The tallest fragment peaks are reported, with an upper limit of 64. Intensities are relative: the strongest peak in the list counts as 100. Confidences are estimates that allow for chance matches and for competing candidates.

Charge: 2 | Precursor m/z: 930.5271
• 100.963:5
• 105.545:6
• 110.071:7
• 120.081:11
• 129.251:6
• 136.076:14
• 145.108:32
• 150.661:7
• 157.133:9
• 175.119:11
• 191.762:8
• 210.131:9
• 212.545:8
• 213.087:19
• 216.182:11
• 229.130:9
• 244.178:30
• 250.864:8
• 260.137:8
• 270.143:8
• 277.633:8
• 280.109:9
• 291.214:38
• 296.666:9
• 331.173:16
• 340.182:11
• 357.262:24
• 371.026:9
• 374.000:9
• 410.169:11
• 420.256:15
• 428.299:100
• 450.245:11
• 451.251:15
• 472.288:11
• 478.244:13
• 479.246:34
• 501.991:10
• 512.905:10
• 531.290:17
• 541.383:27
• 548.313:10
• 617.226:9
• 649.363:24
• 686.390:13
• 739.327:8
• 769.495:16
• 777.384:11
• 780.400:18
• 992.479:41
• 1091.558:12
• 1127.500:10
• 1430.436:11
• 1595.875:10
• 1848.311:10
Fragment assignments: y1 291.214, y2 420.256, y3 548.313, y4 649.363, y5 780.400, y7 992.479, y8 1091.558, b1 244.178, b2 357.262, b3 428.299, b4 541.383, b6 769.495, y3-NH3 531.290, a1 216.182, internal PD 213.087, whole tag 145.108
Peptide: (+144.10)-VLALLDVPDMTQEK(+144.10) 0.99
Calculated monoisotopic mass: 1859.0318 Da; Backbone bonds with an ion: 11 of 13; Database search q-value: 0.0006; From protein: Golgi-resident adenosine 3',5'-bisphosphate 3'-phosphatase (Bpnt2, Q80V26); Protein positions: 271-284; Neutral mass: 1859.040 Da; Stretches of unproven order: L5-D6, P8-D9

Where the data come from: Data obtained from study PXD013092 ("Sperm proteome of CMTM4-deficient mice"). Source species: Mus musculus. Digestion: trypsin. Instrument = Q Exactive.